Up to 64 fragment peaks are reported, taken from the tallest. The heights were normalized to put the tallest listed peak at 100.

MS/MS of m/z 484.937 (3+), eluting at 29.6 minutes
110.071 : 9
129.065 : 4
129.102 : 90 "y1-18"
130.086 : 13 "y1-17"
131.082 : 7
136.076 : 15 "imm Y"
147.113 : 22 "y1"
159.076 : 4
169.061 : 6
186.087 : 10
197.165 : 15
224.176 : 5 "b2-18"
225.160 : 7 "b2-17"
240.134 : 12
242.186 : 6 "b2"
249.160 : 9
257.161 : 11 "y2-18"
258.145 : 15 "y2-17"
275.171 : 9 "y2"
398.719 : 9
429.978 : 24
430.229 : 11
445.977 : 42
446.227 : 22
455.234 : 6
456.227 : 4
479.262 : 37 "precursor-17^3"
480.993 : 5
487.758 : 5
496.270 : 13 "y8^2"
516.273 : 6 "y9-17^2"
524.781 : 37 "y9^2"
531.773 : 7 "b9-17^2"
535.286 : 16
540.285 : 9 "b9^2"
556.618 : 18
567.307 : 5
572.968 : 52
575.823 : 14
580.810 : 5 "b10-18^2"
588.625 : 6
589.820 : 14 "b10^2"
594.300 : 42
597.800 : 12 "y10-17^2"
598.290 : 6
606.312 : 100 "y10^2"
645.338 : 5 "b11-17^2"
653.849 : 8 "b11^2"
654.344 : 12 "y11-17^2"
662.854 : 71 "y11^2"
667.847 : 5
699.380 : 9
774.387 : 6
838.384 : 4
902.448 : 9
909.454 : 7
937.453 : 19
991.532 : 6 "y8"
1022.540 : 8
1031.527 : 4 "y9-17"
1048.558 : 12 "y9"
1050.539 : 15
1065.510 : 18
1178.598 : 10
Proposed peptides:
1) KLYGPYRNSVQK, probability 99%
PTMs: none | Calculated mass: 1451.7885 Da | Matched intensity: 54% | Bonds covered: 7 of 11 | Source protein: Phosphatidylcholine translocator ABCB4 (ABCB4, P21439) | Residues: 922-933 | Observed mass: 1451.789 Da

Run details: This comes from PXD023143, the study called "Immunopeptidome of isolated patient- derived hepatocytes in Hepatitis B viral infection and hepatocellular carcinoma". organism=Homo sapiens. The peptides under study were measured in the absence of a protease digestion step. Spectra were recorded on Orbitrap Fusion Lumos using HCD fragmentation.